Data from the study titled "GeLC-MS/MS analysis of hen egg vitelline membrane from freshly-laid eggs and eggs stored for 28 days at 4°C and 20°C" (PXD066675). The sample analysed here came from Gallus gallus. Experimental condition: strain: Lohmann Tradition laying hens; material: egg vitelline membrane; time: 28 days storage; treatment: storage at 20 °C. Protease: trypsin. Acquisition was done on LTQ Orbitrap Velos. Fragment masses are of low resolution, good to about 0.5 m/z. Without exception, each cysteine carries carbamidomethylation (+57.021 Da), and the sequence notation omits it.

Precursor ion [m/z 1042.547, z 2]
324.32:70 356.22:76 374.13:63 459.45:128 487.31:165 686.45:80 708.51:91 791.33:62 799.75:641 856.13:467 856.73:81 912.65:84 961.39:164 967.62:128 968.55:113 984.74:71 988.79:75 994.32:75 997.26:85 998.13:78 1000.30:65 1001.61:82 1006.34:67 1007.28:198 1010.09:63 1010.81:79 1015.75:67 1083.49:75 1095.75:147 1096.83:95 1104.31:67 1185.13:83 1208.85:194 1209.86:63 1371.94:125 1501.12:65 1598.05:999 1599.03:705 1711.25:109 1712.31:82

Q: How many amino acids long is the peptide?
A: A total of 16 residues.

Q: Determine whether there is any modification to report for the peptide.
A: No reportable modification.

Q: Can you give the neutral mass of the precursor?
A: M = (m/z − 1.00728) × 2 = 2083.079 Da.

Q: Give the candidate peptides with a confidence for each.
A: YPILPEYLQCVKELYR (0.99)

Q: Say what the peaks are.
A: 708.51 -> y5, 967.62 -> y7 +CV, 1095.75 -> y8 +Q, 1208.85 -> y9 +L, 1371.94 -> y10 +Y, 686.45 -> y10^2, 1501.12 -> y11 +E, 1598.05 -> y12 +P, 799.75 -> y12^2, 1711.25 -> y13 +L, 856.13 -> y13^2, 912.65 -> y14^2 +I, 961.39 -> y15^2 +P, 487.31 -> b4, 356.22 -> b3-H2O, 459.45 -> a4, 1096.83 -> y8 13C, 1209.86 -> y9 13C, 1599.03 -> y12 13C, 1712.31 -> y13 13C

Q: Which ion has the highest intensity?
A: Peak at m/z 1598.05, assigned y12: the last 12 residues (PEYLQCVKELYR), charge 1+.

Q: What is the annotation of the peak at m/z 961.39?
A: m/z 961.39 is assigned as y15^2, that is, the last 15 residues (PILPEYLQCVKELYR), charge 2+.